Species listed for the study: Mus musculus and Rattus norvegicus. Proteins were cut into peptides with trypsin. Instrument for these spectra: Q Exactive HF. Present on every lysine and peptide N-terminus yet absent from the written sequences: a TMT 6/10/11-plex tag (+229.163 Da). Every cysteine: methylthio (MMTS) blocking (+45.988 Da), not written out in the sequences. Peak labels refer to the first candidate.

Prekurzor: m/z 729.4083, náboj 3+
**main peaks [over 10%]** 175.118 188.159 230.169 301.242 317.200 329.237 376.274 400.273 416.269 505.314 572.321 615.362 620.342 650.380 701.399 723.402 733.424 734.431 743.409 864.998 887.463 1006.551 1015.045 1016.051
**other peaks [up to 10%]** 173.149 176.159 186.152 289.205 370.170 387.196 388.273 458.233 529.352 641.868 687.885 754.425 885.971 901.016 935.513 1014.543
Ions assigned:
175.118: y1 +R
387.196: y3 +PD
458.233: y4 +A
650.380: y10^2+
743.409: y12^2+ +AD
885.971: y15^2+ +LGD
935.513: y16^2+ +V
317.200: b1 +S
416.269: b2 +V
529.352: b3 +L
701.399: b5 +GD
887.463: b7 +AD
864.998: b13^2+
1006.551: b16^2+ +APD
370.170: y3-NH3
641.868: y10-NH3^2+
754.425: b6-H2O
289.205: a1
388.273: a2
723.402: precursor-H2O^3+
230.169: whole tag
Suggested sequence: SVLGDADQKGSLVAPDR
Confidence in the match: 0.99
Close rivals: none in contention
Formula: C88[13C]8H162N24[15N]2O31 | Mass error: -3.6 ppm | Share of listed intensity explained: 58% | Observed mass: 2185.203 Da | Residues whose order the peaks leave open: G4-D5, A6-D7, Q8-V13, P15-D16